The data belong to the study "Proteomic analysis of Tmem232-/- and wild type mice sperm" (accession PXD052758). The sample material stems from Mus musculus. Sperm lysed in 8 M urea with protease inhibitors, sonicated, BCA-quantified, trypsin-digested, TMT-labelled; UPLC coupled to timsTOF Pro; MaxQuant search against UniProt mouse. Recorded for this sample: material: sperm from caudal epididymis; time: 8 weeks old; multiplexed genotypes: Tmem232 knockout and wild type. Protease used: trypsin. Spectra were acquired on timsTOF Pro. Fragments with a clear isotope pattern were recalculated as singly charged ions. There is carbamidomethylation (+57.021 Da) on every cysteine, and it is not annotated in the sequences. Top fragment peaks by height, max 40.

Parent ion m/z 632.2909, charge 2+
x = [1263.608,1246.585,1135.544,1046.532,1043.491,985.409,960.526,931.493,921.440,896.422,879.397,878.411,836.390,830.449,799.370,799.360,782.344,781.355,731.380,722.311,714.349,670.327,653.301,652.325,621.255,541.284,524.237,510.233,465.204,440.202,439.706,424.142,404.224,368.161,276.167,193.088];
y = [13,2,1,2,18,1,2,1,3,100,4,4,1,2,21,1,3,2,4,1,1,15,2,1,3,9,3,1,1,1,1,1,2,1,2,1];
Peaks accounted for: 896.422 -> y7 | 799.370 -> y6 | 1043.491 -> y8 | 670.327 -> y5 | 541.284 -> y4 | 879.397 -> y7-NH3 | 878.411 -> y7-H2O | 782.344 -> y6-NH3 | 404.224 -> y3 | 653.301 -> y5-NH3 | 781.355 -> y6-H2O | 276.167 -> y2 | 368.161 -> b3 | 440.202 -> y7-NH3++ | 722.311 -> internal-PEEHQT | 439.706 -> y7-H2O++
Candidate: GYFPEEHQTR, secure, 99%
Modified residues: none
Chemical formula: C56H78N16O18
Theoretical neutral mass: 1262.5680 Da
Precursor error: -0.6 ppm
Cleavages seen: 7 of 9
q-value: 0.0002
From protein: Disintegrin and metalloproteinase domain-containing protein 7 (Adam7, O35227)
Residues: 714-723
Observed mass: 1262.567 Da